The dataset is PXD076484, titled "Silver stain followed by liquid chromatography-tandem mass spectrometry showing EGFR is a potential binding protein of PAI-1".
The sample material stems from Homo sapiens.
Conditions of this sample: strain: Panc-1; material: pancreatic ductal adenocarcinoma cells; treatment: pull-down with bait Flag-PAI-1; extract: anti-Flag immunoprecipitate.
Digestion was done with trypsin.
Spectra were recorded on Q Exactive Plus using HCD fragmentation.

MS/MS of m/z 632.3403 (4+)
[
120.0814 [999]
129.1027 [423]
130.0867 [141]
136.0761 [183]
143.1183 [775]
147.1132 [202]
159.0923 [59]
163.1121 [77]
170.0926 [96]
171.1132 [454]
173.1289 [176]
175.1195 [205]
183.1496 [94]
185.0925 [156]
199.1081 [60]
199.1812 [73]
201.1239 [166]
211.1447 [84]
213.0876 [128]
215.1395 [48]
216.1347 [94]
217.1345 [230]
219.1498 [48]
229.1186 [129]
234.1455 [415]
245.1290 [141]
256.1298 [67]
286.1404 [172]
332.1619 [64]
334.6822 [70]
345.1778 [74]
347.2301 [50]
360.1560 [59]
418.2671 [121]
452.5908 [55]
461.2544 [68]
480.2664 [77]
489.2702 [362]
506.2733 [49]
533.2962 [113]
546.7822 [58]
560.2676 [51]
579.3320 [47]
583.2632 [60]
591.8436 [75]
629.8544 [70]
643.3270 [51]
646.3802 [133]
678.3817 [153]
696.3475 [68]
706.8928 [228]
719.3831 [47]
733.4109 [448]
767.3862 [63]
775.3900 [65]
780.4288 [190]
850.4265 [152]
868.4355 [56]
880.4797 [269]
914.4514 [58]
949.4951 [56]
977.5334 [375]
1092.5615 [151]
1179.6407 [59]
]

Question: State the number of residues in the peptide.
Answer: Peptide length = 23 residues.

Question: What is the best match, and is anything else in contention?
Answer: MSLHNLATVFGPTLLRPSEVESK [almost certain]

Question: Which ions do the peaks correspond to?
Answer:
  120.0814 F immonium
  129.1027 y1-H2O+
  130.0867 y1-NH3+
  147.1132 y1+
  216.1347 y2-H2O+
  234.1455 y2+
  256.1298 GPT internal
  332.1619 b3+
  345.1778 y3-H2O+
  452.5908 y12+++
  579.3320 y10++
  583.2632 b5+
  629.8544 y11++
  678.3817 y12++
  696.3475 b6+
  706.8928 y13++
  767.3862 b7+
  775.3900 y7+
  780.4288 y14++
  850.4265 b8-H2O+
  868.4355 b8+
  880.4797 y16++
  914.4514 y8-NH3+
  949.4951 b9-H2O+

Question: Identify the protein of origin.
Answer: Active breakpoint cluster region-related protein (ABR, Q12979), residues 791 to 813.

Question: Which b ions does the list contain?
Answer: b3, b5, b6, b7 and b8.

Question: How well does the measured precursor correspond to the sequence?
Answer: Since the calculated m/z is 632.3401, the error works out to +0.4 ppm.